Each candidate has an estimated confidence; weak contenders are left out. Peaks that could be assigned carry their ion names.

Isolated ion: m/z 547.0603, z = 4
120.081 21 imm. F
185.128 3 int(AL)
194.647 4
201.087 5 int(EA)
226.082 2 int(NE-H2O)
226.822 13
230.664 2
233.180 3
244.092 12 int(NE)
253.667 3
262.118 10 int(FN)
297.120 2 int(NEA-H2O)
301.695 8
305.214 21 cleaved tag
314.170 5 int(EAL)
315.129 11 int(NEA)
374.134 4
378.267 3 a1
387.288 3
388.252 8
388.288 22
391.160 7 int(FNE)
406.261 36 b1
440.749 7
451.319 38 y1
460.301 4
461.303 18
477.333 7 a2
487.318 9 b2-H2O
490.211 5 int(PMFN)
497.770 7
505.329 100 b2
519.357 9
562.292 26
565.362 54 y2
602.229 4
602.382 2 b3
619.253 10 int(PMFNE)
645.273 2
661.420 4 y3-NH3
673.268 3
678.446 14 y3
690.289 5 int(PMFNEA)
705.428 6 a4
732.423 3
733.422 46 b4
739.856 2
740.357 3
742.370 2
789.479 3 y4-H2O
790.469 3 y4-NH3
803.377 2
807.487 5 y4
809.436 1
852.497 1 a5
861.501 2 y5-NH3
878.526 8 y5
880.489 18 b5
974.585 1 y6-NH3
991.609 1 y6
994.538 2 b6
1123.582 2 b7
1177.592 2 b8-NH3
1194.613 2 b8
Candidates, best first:
  [+304.2071]-TVPMFNEALAELNK[+304.2071] [near certain, 99%]
Theoretical neutral mass: 2184.2110 Da | Error: +0.5 ppm | Matched intensity: 75% | Backbone bonds with an ion: 13 of 13 | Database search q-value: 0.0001 | Neutral mass: 2184.212 Da | Order taken from the database: none

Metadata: The protease here was trypsin. The instrument used was Orbitrap Fusion Lumos.